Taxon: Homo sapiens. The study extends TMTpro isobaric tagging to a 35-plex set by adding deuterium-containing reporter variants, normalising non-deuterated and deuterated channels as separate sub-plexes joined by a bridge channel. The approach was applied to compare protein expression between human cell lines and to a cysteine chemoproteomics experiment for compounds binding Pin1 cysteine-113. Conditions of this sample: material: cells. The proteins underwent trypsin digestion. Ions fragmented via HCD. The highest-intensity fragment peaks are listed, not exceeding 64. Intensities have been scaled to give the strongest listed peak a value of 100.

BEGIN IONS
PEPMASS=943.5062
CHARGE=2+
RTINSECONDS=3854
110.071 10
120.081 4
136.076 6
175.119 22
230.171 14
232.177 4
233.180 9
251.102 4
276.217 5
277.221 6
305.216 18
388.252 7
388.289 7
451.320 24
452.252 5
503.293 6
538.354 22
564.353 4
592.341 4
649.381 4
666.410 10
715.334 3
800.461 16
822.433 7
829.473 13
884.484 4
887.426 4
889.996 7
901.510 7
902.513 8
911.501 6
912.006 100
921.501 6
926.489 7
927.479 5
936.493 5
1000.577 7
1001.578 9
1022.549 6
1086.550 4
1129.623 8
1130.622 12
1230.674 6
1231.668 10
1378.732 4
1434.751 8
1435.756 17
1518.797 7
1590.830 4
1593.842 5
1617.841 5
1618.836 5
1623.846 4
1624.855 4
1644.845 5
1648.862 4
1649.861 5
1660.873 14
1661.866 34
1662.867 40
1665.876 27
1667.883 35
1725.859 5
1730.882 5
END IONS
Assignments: {"imm. F": 120.081, "y1": 175.119, "whole tag": 305.216, "b1": 452.252, "y5": 503.293, "b3-CH4SO": 592.341, "y8": 800.461, "b5-CH4SO": 822.433, "y9-NH3": 884.484, "y9": 901.510, "y9 13C": 902.513, "precursor-CH4SO++": 911.501, "b6-CH4SO": 921.501, "y10": 1000.577, "y10 13C": 1001.578, "b7-CH4SO": 1022.549, "b7": 1086.550, "y11": 1129.623, "y12": 1230.674, "y14": 1434.751}
Sequences that fit: {"[TMTpro]-M[Oxidation]GFTEVTPVTGASLR": "90%"}
Formula: C76[13C]7H137N19[15N]2O26S | Error: +2.0 ppm | Intensity explained: 23% | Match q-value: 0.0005 | Source protein: Double-stranded RNA-specific adenosine deaminase (ADAR, P55265) | Organism: Homo sapiens | Order taken from the database: G2-F3, P8-T10, G11-L14